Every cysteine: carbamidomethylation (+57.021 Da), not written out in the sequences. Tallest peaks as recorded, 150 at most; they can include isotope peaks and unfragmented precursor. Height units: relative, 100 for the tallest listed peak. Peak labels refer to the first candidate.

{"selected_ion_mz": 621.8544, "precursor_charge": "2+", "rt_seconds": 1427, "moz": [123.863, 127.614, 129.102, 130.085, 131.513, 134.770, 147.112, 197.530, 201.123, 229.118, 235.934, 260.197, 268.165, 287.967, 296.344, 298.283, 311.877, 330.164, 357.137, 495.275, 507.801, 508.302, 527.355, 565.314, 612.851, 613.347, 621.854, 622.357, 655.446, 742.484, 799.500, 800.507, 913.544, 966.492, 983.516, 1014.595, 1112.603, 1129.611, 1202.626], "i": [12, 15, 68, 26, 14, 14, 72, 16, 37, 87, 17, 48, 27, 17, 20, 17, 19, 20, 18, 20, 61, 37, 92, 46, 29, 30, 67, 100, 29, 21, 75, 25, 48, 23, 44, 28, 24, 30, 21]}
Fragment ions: y1-H2O 129.102, y1-NH3 130.085, y1 147.112, a2 201.123, b2 229.118, y2 260.197, int PAV 268.165, b3 330.164, y10++ 507.801, y10++ isotope 508.302, y5 527.355, y11++ 565.314, precursor-H2O++ 612.851, precursor-NH3++ 613.347, precursor++ 621.854, precursor++ isotope 622.357, y6 655.446, y7 742.484, y8 799.500, y8 isotope 800.507, y9 913.544, b10-NH3 966.492, b10 983.516, y10 1014.595, y11-NH3 1112.603, y11 1129.611
Interpretation: IDTNGSKPAVLK 99%
Formula: C54H95N15O18
Theoretical neutral mass: 1241.6980 Da
Error: -3.0 ppm
Explained intensity: 84%
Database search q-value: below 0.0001

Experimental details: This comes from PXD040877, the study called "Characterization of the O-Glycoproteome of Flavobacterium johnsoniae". The sample originates from Flavobacterium johnsoniae UW101. Proteolysis: trypsin. Instrument | Orbitrap Fusion Lumos.